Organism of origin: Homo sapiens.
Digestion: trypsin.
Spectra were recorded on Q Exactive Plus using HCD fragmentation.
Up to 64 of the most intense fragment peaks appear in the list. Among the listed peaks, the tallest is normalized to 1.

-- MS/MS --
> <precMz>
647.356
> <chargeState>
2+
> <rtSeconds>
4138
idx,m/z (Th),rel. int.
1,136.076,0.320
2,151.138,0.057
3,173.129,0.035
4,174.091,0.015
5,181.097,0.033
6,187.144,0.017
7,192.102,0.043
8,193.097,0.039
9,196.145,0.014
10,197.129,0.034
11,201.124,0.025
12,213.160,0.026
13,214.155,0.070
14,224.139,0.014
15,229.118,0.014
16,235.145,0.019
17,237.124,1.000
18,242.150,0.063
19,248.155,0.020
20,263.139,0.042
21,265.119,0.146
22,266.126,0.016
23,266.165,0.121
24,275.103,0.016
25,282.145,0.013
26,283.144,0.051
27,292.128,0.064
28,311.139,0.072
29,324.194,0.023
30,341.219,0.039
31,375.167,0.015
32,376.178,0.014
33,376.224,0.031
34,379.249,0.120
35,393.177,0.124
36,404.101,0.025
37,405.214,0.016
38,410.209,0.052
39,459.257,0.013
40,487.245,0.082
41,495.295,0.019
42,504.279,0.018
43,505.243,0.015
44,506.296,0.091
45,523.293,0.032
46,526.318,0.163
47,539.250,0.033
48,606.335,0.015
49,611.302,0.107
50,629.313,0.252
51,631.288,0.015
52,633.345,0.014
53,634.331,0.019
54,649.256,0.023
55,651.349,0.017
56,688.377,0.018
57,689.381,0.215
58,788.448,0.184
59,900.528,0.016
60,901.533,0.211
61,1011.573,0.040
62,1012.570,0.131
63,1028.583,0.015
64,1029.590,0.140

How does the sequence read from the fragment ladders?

Given a precursor m/z of 647.356 and a charge of 2+, the neutral mass equals 1292.697 Da.

y series from the C-terminal end, starting value H2O + H+ (19.018):
y1 151.138: +132.120 = K(+4.03)
y2 266.165: +115.027 = D
y3 379.249: +113.084 = L/I
y4 526.318: +147.069 = F
y5 689.381: +163.063 = Y
y6 788.448: +99.067 = V
y7 901.533: +113.085 = L/I
y8 1029.590: +128.057 = Q
From the end of the y ladder to the whole peptide (MH+): 264.11 = tentatively T + Y, order unknown

Stepping through the b ions from the N-terminus, beginning from a proton (1.007):
b2 265.119: +264.112 = tentatively T + Y, order unknown
b3 393.177: +128.058 = Q

The steps fix {264.112}QLVYFLDK(+4.03), where a mass stands for residues that they leave open. L is written for L/I.

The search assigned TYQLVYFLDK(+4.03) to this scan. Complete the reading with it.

The gap of 264.112 is TY, calculated 264.111.
Calculated mass 1292.695 Da; observed 1292.697 Da.

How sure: firm, 99%
Identified fragments: y1+ +K(+4.03) 151.14, y2+ +D 266.17, y3+ +L 379.25, y4+ +F 526.32, y5+ +Y 689.38, y6+ +V 788.45, y7+ +L 901.53, y8+ +Q 1029.59, b2+ +TY 265.12, b3+ +Q 393.18, y2-H2O+ 248.16, y8-H2O+ 1011.57, y8-NH3+ 1012.57, y8-H2O++ 506.30, b3-H2O+ 375.17, a2+ 237.12, int. LD-CO 201.12, int. LV 213.16, int. QL-CO 214.16, int. LD 229.12, int. VY-CO 235.15, int. QL 242.15, int. VY 263.14, int. YF-CO 283.14, int. YQ 292.13, int. YF 311.14, int. QLV 341.22, int. LVY 376.22, int. YQL 405.21, int. VYF 410.21, int. YQLV 504.28, int. LVYF 523.29, int. YFLD 539.25, imm. Y 136.08